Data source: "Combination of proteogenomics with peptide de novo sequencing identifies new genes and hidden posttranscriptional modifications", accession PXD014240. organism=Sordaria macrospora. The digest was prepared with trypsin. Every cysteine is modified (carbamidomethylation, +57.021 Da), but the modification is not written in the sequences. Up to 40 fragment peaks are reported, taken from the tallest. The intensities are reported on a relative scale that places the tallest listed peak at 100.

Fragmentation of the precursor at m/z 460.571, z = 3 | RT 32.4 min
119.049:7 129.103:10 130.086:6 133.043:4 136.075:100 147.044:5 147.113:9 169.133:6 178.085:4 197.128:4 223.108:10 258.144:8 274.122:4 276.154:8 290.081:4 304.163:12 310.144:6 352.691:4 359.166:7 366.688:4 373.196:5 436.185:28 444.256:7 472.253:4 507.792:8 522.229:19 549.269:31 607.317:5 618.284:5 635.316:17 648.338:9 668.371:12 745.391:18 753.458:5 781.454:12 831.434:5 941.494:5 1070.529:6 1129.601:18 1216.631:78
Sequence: YSDRIPVICEK
Chance of being right: 0.99
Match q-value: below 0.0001
Order not fixed by the main ion series: none
Identified fragments: 129.10 is y(1)-H2O; 130.09 is y(1)-NH3; 133.04 is C(cam) immonium; 136.08 is Y immonium; 147.11 is y(1); 169.13 is internal-PV-CO; 197.13 is internal-PV; 223.11 is a(2); 258.14 is y(2)-H2O; 274.12 is internal-IC; 276.15 is y(2); 290.08 is internal-CE; 359.17 is internal-SDR; 366.69 is b(6)²⁺; 373.20 is y(6)²⁺; 436.19 is y(3); 472.25 is internal-SDRI; 507.79 is y(8)²⁺; 522.23 is b(4); 549.27 is y(4); 607.32 is a(5); 618.28 is b(5)-NH3; 635.32 is b(5); 648.34 is y(5); 745.39 is y(6); 831.43 is b(7); 1129.60 is y(9); 1216.63 is y(10)